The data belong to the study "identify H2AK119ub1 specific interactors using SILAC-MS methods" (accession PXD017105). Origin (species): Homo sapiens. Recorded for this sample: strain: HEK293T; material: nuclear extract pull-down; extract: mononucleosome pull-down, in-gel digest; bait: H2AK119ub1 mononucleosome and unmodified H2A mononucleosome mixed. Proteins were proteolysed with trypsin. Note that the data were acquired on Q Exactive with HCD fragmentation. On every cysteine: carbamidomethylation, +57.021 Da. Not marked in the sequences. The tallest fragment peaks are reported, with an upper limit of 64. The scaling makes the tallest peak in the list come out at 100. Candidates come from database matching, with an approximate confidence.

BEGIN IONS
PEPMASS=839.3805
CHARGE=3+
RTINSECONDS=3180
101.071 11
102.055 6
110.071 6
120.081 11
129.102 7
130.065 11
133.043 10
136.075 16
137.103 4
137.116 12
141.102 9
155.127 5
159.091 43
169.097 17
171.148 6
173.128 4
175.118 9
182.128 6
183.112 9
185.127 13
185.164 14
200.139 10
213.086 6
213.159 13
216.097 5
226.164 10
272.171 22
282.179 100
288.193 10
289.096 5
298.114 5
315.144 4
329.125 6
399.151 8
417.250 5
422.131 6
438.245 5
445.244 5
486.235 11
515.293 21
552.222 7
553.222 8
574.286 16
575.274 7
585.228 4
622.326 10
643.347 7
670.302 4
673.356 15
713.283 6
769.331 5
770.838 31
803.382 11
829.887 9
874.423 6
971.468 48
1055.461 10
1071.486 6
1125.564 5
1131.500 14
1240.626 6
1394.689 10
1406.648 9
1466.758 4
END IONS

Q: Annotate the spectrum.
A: 101.07 is imm Q, 102.06 is imm E, 133.04 is imm C(cam), 136.08 is imm Y, 141.10 is a2, 159.09 is imm W, 169.10 is b2, 175.12 is y1, 185.13 is AL internal, 213.09 is PD internal, 282.18 is b3, 289.10 is QC internal, 315.14 is WQ internal, 329.13 is CPA internal, 399.15 is PDGE internal, 417.25 is a4, 445.24 is b4, 486.24 is y9++, 515.29 is y5, 574.29 is b5, 585.23 is PDGEW internal, 643.35 is y6, 673.36 is b6, 713.28 is PDGEWQ internal, 803.38 is y7, 874.42 is y8, 971.47 is y9, 1071.49 is b10, 1131.50 is y10

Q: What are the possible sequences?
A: PALYEVPDGEWQCPACQPATAR (0.99)

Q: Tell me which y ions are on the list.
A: y1, y5, y6, y7, y8, y9 and y10.

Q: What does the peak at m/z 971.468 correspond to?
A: At m/z 971.468: y9, corresponding to the last 9 residues (PACQPATAR), charge 1+.

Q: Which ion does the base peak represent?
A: The m/z 282.179 peak is b3, meaning the first 3 residues (PAL), charge 1+.